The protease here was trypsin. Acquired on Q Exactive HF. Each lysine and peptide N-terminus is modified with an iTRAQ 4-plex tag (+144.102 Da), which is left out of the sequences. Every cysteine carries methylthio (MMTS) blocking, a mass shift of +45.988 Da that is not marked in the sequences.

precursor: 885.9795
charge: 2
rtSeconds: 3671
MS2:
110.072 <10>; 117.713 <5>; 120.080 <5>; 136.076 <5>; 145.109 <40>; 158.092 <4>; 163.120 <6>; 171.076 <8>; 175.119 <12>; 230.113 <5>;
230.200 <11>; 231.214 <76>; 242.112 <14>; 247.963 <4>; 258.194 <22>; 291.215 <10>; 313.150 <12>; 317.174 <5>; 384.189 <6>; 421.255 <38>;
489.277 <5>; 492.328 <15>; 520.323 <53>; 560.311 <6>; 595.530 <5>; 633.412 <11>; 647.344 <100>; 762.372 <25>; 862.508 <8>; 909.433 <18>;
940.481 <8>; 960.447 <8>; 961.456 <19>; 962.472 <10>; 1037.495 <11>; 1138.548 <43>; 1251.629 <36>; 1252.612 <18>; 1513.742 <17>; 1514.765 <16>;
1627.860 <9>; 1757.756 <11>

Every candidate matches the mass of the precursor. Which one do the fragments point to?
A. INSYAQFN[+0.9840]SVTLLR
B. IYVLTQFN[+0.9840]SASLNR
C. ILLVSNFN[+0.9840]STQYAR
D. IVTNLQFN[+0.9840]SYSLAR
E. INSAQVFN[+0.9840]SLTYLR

B, i.e. IYVLTQFN[+0.9840]SASLNR.

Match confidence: near certain, 99%
Annotation:
175.119,y(1)
489.277,y(4)
560.311,y(5)
647.344,y(6)
762.372,y(7)
909.433,y(8)
1037.495,y(9)
1138.548,y(10)
1251.629,y(11)
1513.742,y(13)
258.194,b(1)
421.255,b(2)
520.323,b(3)
633.412,b(4)
862.508,b(6)
158.092,y(1)-NH3
230.200,a(1)
492.328,a(3)
230.113,int. TQ
120.080,imm(F)
136.076,imm(Y)
145.109,intact tag